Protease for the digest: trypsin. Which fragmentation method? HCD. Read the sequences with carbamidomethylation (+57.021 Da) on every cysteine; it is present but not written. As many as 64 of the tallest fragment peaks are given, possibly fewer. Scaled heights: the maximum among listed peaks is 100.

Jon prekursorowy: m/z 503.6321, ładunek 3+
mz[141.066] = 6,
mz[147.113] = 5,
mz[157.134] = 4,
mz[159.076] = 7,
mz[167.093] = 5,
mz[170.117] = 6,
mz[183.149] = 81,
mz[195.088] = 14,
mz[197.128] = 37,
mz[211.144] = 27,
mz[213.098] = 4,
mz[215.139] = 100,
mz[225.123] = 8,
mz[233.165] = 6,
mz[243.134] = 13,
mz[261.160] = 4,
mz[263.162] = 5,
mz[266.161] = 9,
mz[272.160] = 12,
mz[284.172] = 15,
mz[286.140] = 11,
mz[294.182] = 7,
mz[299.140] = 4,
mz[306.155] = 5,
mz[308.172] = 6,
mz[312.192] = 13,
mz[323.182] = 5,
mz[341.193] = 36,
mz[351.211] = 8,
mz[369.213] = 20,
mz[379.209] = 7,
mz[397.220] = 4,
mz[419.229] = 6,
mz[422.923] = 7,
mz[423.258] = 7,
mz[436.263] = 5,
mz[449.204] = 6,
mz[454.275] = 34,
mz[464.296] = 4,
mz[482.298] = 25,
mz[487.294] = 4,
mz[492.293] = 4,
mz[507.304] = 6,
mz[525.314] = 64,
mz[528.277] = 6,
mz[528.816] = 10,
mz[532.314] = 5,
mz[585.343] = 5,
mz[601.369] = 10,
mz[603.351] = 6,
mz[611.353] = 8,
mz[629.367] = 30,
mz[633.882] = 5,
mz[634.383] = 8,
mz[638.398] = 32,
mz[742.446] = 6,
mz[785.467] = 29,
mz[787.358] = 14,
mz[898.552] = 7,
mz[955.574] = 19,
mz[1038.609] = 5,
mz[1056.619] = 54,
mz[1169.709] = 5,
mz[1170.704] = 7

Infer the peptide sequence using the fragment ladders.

The precursor sits at m/z 503.6321 with charge 3+, so the neutral mass is 1507.874 Da.

y ladder, starting at 19.018 for water plus a proton, read from the C-terminus:
y1 147.113: +128.095 = K
y2 284.172: +137.059 = H
y3 341.193: +57.021 = G
y4 454.275: +113.082 = L/I
y5 525.314: +71.039 = A
y6 638.398: +113.084 = L/I
y7 785.467: +147.069 = F
y8 898.552: +113.085 = L/I
y9 955.574: +57.022 = G
y10 1056.619: +101.045 = T
y11 1169.709: +113.090 = L/I
Step from the final y ion to the whole peptide (MH+): 339.17 = a gap, left open

So far the sequence reads (339.17 Da)LTGLFLALGHK, with masses in place of the unread parts. L is written for L/I.

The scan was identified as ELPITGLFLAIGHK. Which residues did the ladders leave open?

Gap 339.17 -> ELP (339.179)
Its calculated mass is 1507.876 Da, and the precursor gives 1507.874.

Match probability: 0.99
Labelled peaks: [(147.113, "y1+"), (284.172, "y2+"), (341.193, "y3+"), (454.275, "y4+"), (525.314, "y5+"), (263.162, "y5++"), (638.398, "y6+"), (785.467, "y7+"), (898.552, "y8+"), (955.574, "y9+"), (1056.619, "y10+"), (528.816, "y10++"), (1169.709, "y11+"), (633.882, "y12++"), (422.923, "y12+++"), (243.134, "b2+"), (266.161, "y2-H2O+"), (323.182, "y3-H2O+"), (1038.609, "y10-H2O+"), (225.123, "b2-H2O+"), (215.139, "a2+"), (312.192, "a3+"), (141.066, "internal-TG-H2O"), (159.076, "internal-TG"), (167.093, "internal-GH-CO"), (183.149, "internal-LP-CO"), (195.088, "internal-GH"), (211.144, "internal-LP"), (233.165, "internal-LF-CO"), (261.160, "internal-LF"), (272.160, "internal-ITG"), (308.172, "internal-IGH"), (369.213, "internal-PITG"), (379.209, "internal-AIGH"), (419.229, "internal-TGLF"), (482.298, "internal-PITGL"), (629.367, "internal-PITGLF"), (423.258, "y12+++ 13C"), (634.383, "y12++ 13C"), (1170.704, "y11+ 13C")]